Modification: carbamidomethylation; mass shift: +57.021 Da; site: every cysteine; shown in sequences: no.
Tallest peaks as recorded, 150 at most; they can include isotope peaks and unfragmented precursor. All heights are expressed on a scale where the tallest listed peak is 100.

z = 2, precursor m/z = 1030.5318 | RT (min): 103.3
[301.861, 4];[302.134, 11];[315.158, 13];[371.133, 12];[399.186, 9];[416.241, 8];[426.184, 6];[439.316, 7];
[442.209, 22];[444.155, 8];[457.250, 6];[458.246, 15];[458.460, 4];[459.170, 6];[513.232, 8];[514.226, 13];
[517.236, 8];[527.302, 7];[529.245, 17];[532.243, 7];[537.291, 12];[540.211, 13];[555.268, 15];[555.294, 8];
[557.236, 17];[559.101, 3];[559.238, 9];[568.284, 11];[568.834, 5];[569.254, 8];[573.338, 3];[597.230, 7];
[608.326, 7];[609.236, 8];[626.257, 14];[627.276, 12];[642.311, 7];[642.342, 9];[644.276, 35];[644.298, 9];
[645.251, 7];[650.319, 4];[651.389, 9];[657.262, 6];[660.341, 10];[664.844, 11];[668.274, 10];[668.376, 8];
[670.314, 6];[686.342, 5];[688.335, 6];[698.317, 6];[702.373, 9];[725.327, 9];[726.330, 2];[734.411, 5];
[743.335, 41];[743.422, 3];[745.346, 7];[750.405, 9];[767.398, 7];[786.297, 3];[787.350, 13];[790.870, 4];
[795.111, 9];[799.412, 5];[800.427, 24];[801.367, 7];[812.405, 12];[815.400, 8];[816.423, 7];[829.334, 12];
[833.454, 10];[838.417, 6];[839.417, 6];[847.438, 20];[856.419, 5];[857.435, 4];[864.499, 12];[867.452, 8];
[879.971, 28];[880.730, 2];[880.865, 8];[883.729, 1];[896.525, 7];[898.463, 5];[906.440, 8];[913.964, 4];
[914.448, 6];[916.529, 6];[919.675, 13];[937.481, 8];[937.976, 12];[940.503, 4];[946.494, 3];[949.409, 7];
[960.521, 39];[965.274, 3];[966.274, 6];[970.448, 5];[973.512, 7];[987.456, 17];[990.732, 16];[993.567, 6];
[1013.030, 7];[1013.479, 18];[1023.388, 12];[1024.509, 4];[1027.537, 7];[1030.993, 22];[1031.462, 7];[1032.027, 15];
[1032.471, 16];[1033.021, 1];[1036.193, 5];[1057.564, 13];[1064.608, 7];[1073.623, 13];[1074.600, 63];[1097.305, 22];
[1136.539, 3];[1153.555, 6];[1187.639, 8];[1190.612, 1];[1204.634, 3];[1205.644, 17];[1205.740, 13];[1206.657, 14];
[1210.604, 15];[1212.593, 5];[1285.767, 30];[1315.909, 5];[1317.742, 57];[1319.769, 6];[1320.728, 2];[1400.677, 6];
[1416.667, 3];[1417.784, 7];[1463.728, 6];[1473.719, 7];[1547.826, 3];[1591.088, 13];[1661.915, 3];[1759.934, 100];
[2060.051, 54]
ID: SVDPNMVLMLLNYLYFK [very high, 99%]
Molecular formula: C97H150N20O25S2 | Precursor error: -1.6 ppm | Bond coverage: 11 of 16
Fragment annotation: 302.134 is b3+ | 399.186 is b4+ | 457.250 is y3+ | 458.246 is NMVL internal | 513.232 is b5+ | 555.294 is PNMVL internal | 626.257 is b6-H2O+ | 644.276 is b6+ | 686.342 is PNMVLM internal | 725.327 is b7-H2O+ | 726.330 is b7-H2O+ M+1 | 743.335 is b7+ | 838.417 is b8-H2O+ | 839.417 is b8-H2O+ M+1 | 847.438 is y6+ | 856.419 is b8+ | 879.971 is y14++ | 937.481 is y15++ | 937.976 is y15++ M+1 | 960.521 is y7+ | 970.448 is b9-NH3+ | 987.456 is b9+ | 1073.623 is y8+ | 1187.639 is y9-NH3+ | 1204.634 is y9+ | 1317.742 is y10+ | 1473.719 is b13-NH3+ | 1547.826 is y12+ | 1661.915 is y13+

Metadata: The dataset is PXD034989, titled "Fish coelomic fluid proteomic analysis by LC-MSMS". Proteolytic enzyme: trypsin. The data come from timsTOF Pro.